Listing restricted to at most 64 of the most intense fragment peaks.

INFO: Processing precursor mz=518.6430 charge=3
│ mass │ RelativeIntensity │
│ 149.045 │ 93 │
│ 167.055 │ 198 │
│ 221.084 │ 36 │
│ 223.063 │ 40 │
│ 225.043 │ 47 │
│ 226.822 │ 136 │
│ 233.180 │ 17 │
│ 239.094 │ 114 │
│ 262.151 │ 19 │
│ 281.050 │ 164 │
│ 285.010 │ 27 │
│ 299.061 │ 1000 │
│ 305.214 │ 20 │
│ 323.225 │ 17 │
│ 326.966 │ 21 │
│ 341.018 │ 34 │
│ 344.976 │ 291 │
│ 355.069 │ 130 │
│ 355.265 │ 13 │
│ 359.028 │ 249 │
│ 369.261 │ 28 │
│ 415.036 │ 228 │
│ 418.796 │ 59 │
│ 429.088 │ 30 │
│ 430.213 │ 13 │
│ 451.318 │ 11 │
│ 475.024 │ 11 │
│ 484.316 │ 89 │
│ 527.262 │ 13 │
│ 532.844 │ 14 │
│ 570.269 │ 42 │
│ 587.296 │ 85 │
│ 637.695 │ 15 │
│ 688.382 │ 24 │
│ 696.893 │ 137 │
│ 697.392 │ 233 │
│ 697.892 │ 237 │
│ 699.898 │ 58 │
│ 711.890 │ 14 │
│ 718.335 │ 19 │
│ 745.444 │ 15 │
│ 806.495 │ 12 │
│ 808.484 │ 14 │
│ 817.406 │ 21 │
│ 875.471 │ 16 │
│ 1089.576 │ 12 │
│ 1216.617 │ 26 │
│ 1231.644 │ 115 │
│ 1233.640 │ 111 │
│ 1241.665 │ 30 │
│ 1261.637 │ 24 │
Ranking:
1. [TMTpro]-K[TMTpro]VMPPMSR	0.90
PTMs: a TMTpro tag on the N-terminus and a TMTpro tag on K1
Theoretical neutral mass: 1552.9079 Da
Error: -0.4 ppm
Intensity explained: 9%
Cleavages seen: 5 of 7
Observed mass: 1552.907 Da
Order not fixed by the main ion series: P5-M6, S7-R8
Fragment annotation:
y(2)	262.151
y(5)	587.296
y(6)	718.335
y(7)	817.406
b(1)^2+	369.261
b(2)^2+	418.796
b(3)^2+	484.316
b(4)^2+	532.844
y(5)-17	570.269
tag ion	305.214

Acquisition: Protease for the digest: trypsin. Instrument = Orbitrap Fusion Lumos.